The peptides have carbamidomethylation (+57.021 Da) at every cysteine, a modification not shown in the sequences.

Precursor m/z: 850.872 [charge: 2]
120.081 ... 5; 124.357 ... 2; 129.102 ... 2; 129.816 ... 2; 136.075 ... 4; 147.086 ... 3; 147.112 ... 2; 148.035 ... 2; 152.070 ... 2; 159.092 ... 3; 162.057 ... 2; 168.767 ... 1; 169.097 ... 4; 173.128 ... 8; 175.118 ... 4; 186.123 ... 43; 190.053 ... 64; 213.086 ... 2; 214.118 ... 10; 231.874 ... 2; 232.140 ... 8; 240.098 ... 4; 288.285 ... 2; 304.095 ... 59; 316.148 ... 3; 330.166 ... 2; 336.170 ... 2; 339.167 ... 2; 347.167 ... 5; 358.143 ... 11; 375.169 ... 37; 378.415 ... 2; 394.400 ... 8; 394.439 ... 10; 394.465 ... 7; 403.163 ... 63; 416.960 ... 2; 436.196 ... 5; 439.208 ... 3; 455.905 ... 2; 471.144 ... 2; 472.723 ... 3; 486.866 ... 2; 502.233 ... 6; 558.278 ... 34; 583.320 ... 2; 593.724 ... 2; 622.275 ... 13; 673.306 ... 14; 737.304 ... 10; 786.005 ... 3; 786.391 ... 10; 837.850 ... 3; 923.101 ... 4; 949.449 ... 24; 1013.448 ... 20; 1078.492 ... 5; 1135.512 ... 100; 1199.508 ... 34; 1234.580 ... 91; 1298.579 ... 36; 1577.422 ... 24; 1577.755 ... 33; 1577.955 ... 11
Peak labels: 175.118 -> y1 | 436.196 -> y3 | 622.275 -> y4 | 737.304 -> y5 | 1013.448 -> y7 | 1199.508 -> y9 | 1298.579 -> y10 | 190.053 -> b1 | 304.095 -> b2 | 403.163 -> b3 | 502.233 -> b4 | 558.278 -> y4-CH4SO | 673.306 -> y5-CH4SO | 786.391 -> y6-CH4SO | 949.449 -> y7-CH4SO | 1078.492 -> y8-CH4SO | 1135.512 -> y9-CH4SO | 1234.580 -> y10-CH4SO | 240.098 -> b2-CH4SO | 339.167 -> b3-CH4SO | 162.057 -> a1 | 375.169 -> a3 | 186.123 -> internal NV-CO | 214.118 -> internal NV | 136.075 -> imm Y | 159.092 -> imm W
Matches:
1. [+42.0106]-M[+15.9949]NVVGEYIDWM[+15.9949]NR (0.99)
Mods: acetylation on the N-terminus, oxidation on M1 and oxidation on M11 | Cleavages seen: 9 of 12 | Protein match: Elongation of very long chain fatty acids protein (A0A3Q0KFV6) | Residues the ladder does not order: G5-E6, Y7-I8, M11-N12

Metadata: This sample is of Schistosoma mansoni origin. Proteolysis was carried out with trypsin. Which instrument? Q Exactive HF.